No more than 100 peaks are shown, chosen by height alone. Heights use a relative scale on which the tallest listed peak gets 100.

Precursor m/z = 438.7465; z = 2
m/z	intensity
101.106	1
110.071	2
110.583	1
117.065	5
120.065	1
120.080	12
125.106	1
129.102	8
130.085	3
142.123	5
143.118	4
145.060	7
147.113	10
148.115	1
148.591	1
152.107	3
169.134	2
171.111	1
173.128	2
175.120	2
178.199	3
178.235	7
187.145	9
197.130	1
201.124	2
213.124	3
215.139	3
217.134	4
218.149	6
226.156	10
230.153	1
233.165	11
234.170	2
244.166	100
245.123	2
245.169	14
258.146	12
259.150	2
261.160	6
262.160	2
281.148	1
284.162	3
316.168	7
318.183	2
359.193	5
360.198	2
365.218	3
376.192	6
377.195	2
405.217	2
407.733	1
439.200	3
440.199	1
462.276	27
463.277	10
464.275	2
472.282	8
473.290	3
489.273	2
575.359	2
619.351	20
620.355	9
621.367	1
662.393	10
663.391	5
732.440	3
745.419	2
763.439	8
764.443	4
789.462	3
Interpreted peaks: 244.166: y2, 619.351: y5, 245.169: y2 isotope, 120.080: immonium F, 258.146: b3, 233.165: int. LF-CO, 147.113: y1, 226.156: y2-H2O, 620.355: y5 isotope, 472.282: y4, 129.102: y1-H2O, 145.060: b2, 261.160: int. LF, 376.192: int. FLD, 359.193: y3, 117.065: a2, 473.290: y4 isotope, 732.440: y6, 789.462: y7, 130.085: y1-NH3, 405.217: b4, 360.198: y3 isotope, 318.183: int. GLF, 377.195: int. FLD isotope, 234.170: int. LF-CO isotope, 259.150: b3 isotope, 489.273: int. LFLD, 230.153: a3, 148.115: y1 isotope
Proposed peptide: SGLFLDPK [99%]
Modifications: none
Error: +3.6 ppm
Intensity explained: 63%
Bonds covered: 7 of 7
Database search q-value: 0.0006
Neutral mass: 875.478 Da
Order not fixed by the main ion series: none
Probable co-eluting peptide: LTSLPFAK/2 at m/z 438.76, with 215.139: b2, 365.218: y3, 462.276: y4, 575.359: y5, 662.393: y6, 763.439: y7

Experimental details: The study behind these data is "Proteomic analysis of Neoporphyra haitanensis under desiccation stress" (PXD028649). The sample was sourced from Pyropia haitanensis. Sample details: material: thalli; treatment: hydrated (control). Digestion protease: trypsin. Spectra were recorded on Orbitrap Fusion Lumos using HCD fragmentation.